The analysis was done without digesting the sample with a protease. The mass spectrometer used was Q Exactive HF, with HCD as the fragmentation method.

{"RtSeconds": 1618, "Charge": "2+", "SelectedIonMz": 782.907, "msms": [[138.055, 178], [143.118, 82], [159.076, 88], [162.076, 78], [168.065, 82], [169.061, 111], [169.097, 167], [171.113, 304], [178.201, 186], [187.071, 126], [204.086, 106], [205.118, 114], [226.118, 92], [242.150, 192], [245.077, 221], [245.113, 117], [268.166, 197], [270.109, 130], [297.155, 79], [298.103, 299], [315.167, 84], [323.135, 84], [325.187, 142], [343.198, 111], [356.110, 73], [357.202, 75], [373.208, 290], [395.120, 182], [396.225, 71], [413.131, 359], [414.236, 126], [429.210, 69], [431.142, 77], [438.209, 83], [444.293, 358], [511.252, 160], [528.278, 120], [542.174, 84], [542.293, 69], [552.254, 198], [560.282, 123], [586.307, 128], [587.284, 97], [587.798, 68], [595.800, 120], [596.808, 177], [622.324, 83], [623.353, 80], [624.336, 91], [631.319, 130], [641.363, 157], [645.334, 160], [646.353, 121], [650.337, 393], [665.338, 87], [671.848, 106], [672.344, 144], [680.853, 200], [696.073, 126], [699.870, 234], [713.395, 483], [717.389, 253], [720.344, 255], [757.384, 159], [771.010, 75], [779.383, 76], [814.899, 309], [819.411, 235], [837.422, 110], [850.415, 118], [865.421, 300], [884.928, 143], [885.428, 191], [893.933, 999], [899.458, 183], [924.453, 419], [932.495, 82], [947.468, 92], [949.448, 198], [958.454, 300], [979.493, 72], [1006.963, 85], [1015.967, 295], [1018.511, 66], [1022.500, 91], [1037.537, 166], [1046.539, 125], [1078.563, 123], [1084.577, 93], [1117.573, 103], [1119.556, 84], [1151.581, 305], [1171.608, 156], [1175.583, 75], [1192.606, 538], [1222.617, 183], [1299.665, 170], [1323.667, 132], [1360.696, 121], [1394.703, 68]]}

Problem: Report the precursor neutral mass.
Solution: The calculation (m/z − 1.00728) × 2 returns 1563.799 Da.

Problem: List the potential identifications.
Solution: VAATANISGGHVNPAVS
Probability: 99%

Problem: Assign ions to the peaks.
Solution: 205.118 (y(2)) | 373.208 (y(4)) | 837.422 (y(9)) | 924.453 (y(10)) | 1037.537 (y(11)) | 1151.581 (y(12)) | 1222.617 (y(13)) | 1323.667 (y(14)) | 1394.703 (y(15)) | 171.113 (b(2)) | 242.150 (b(3)) | 343.198 (b(4)) | 414.236 (b(5)) | 528.278 (b(6)) | 641.363 (b(7)) | 979.493 (b(11)) | 1078.563 (b(12)) | 1192.606 (b(13)) | 596.808 (b(13)++) | 645.334 (b(14)++) | 1360.696 (b(15)) | 680.853 (b(15)++) | 819.411 (y(9)-H2O) | 325.187 (b(4)-H2O) | 396.225 (b(5)-H2O) | 511.252 (b(6)-NH3) | 623.353 (b(7)-H2O) | 624.336 (b(7)-NH3) | 1175.583 (b(13)-NH3) | 587.798 (b(13)-H2O++) | 671.848 (b(15)-H2O++) | 672.344 (b(15)-NH3++) | 143.118 (a(2)) | 268.166 (int(PAV)) | 297.155 (int(NIS-H2O)) | 315.167 (int(NIS))
Likely co-fragmented peptide: EGEDEGTDDVGASGKDAPGDVGLR, charge 3, m/z 782.68; its peaks: 187.071 (b(2)) | 431.142 (b(4)) | 444.293 (y(4)) | 713.395 (y(7)) | 899.458 (y(9)) | 1084.577 (y(11)) | 1171.608 (y(12)) | 1299.665 (y(14))